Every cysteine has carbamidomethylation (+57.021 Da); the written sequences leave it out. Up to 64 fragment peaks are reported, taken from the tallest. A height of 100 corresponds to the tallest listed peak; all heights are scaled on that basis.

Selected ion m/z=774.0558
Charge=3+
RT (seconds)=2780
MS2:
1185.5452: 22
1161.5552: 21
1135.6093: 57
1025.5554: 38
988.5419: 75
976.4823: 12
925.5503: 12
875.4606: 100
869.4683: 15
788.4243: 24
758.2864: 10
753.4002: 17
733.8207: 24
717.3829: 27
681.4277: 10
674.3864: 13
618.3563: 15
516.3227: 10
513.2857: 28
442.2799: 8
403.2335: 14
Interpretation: SESYQYLSNLFISNGTLLDR (0.90)
Theoretical neutral mass: 2319.1383 Da; Error: +3.1 ppm; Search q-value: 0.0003; Neutral mass: 2319.146 Da; Stretches of unproven order: S1-Y6, L7-L10, G15-T16, L18-R20
Assignments:
| m/z | ion |
|---|---|
| 403.23 | y3 |
| 516.32 | y4 |
| 674.39 | y6 |
| 758.29 | b6 |
| 788.42 | y7 |
| 875.46 | y8 |
| 988.54 | y9 |
| 1135.61 | y10 |
| 1185.55 | b10 |

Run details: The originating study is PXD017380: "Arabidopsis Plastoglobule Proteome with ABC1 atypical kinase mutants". Taxon: Arabidopsis thaliana. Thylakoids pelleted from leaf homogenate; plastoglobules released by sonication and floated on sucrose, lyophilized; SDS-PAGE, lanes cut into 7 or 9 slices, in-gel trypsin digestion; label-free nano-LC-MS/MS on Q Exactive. Conditions of this sample: strain: Col-0; time: 2.5 weeks growth; medium: soil, 16 hour photoperiod. Protein cleavage by trypsin. The spectra were recorded on Q Exactive.